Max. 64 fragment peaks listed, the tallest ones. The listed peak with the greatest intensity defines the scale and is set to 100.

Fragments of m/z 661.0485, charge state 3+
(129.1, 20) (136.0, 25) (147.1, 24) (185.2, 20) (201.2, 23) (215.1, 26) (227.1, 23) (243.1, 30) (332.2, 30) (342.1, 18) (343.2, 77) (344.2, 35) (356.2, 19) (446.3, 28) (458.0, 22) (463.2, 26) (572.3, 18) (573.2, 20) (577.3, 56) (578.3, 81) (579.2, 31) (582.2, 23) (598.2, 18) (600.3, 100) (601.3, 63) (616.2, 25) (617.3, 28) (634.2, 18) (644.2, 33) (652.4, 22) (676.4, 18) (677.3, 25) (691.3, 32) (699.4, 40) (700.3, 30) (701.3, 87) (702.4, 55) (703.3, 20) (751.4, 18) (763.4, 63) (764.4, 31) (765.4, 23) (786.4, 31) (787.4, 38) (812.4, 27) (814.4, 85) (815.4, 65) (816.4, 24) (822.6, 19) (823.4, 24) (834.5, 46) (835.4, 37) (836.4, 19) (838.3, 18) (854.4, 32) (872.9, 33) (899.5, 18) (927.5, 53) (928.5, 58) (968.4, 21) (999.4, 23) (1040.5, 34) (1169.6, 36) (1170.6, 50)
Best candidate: TRGESIGILLELVGAEPVK (prob. 99%)
Formula: C88H153N23O28; Error: -0.9 ppm; Matched intensity: 32%; Cleavages seen: 11 of 18; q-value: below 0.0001; Observed mass: 1980.124 Da; Stretches of unproven order: T1-G3, E4-I6, G14-E16, P17-V18
Matched peaks: 129.1 y1-H2O+, 147.1 y1+, 343.2 y3+, 582.2 y6-H2O+, 600.3 y6+, 644.2 b6+, 691.3 b13++, 699.4 y7+, 701.3 b7+, 812.4 y8+, 814.4 b8+, 834.5 y16++, 927.5 b9+, 1040.5 b10+, 1169.6 b11+

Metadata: The analysed material came from Trichodesmium erythraeum IMS101. Sample conditions: strain: IMS101. Enzyme: trypsin. The spectra were recorded on Orbitrap Fusion. The fragment scans are low resolution (about ±0.5 m/z).